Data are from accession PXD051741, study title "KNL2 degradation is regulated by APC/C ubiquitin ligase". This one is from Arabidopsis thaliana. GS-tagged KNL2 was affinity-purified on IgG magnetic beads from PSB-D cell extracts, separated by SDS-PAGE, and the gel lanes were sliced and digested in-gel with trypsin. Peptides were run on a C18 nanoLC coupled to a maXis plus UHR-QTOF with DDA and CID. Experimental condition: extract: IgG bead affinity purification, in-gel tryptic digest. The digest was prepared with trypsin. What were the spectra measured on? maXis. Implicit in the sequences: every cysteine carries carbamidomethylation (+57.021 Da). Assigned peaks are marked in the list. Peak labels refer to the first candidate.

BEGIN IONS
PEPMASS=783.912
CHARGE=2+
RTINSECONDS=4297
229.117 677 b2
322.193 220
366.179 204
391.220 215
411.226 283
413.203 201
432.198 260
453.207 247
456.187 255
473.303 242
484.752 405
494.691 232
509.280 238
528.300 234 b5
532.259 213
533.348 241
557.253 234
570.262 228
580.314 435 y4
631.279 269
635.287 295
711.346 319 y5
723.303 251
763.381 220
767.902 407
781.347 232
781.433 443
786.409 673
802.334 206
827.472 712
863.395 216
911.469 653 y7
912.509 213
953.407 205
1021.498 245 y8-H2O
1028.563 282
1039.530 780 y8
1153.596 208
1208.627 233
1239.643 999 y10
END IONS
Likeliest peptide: DLVSIQSIMYEIR
Posterior probability: 99%
Modified residues: none
Elemental formula: C69H115N17O22S
Matched intensity: 33%
Bonds covered: 6 of 12
Precursor neutral mass: 1565.809 Da
Order not shown by the fragments: D1-L2, S4-I5, S7-I8, Y10-R13